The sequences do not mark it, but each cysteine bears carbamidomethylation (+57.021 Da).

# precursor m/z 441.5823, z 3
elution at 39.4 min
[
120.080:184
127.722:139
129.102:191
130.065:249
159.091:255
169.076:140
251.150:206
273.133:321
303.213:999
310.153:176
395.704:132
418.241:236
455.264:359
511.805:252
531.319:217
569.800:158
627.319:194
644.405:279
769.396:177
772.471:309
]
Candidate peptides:
1. NWLHQILDKR (almost certain)
PTMs: none
Bond coverage: 7 of 9
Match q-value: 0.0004
Source protein: BEN domain-containing protein (CELE_F12F6.1, G5EE62)
Location: 629-638
Species: Caenorhabditis elegans
Ions assigned:
ion	m/z
immonium W	159.091
internal LH	251.150
a2	273.133
y2	303.213
y3	418.241
y7++	455.264
y8++	511.805
y4	531.319
y5	644.405
y6	772.471

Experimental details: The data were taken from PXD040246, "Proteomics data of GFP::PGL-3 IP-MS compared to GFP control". Sample species: Caenorhabditis elegans. The sample: material: embryos; treatment: heat stress (26 °C); extract: GFP-Trap immunoprecipitation. Proteins were subjected to digestion with trypsin. The fragmentation method was HCD, and the measurements were made on Orbitrap Exploris 480.